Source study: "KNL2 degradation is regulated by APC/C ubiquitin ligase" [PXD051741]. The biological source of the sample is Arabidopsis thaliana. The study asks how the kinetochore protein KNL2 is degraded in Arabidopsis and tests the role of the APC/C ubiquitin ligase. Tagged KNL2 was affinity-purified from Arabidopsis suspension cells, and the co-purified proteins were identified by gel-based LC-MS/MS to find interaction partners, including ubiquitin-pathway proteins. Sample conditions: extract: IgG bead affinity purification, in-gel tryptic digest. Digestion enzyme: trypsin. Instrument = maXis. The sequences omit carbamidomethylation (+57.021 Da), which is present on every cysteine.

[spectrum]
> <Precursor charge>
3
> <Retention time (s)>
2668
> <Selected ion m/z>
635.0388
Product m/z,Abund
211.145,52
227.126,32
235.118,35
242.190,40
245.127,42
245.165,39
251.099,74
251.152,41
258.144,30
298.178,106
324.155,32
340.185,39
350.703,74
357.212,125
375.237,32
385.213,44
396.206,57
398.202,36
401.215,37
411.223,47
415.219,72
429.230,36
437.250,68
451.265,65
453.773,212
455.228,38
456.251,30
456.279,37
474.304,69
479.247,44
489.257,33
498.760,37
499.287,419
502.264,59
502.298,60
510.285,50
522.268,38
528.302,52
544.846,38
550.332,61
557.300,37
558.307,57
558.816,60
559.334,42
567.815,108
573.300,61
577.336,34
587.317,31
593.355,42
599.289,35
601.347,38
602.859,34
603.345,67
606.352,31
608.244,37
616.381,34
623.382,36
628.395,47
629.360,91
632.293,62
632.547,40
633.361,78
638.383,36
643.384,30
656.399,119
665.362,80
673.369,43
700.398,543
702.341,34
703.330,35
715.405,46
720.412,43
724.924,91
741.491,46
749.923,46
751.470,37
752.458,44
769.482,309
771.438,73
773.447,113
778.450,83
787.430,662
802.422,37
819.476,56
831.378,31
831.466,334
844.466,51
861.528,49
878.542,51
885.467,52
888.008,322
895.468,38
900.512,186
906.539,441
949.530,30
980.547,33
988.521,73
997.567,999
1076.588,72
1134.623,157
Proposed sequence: KLDVTVLHPLSPEVISR 0.99
PTMs: none
Molecular formula: C86H147N23O25
Precursor error: +0.4 ppm
Intensity explained: 69%
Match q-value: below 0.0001
Observed mass: 1902.095 Da
What each peak is: 375.24 [y3], 474.30 [y4], 603.35 [y5], 700.40 [y6], 350.70 [y6(2+)], 787.43 [y7], 900.51 [y8], 997.57 [y9], 499.29 [y9(2+)], 1134.62 [y10], 567.82 [y10(2+)], 831.47 [y15(2+)], 888.01 [y16(2+)], 242.19 [b2], 357.21 [b3], 456.28 [b4], 656.40 [b6], 769.48 [b7], 906.54 [b8], 453.77 [b8(2+)], 502.30 [b9(2+)], 715.41 [b13(2+)], 245.13 [y2-NH3], 385.21 [y7-H2O(2+)], 980.55 [y9-NH3], 558.82 [y10-H2O(2+)], 340.19 [b3-NH3], 638.38 [b6-H2O], 751.47 [b7-H2O], 752.46 [b7-NH3], 550.33 [b10-NH3(2+)], 593.36 [b11-H2O(2+)], 741.49 [a7], 878.54 [a8], 629.36 [precursor-NH3(3+)], 211.15 [PL internal], 235.12 [HP internal], 251.15 [LH internal], 298.18 [PLS internal], 415.22 [DVTV internal], 451.27 [TVLH internal]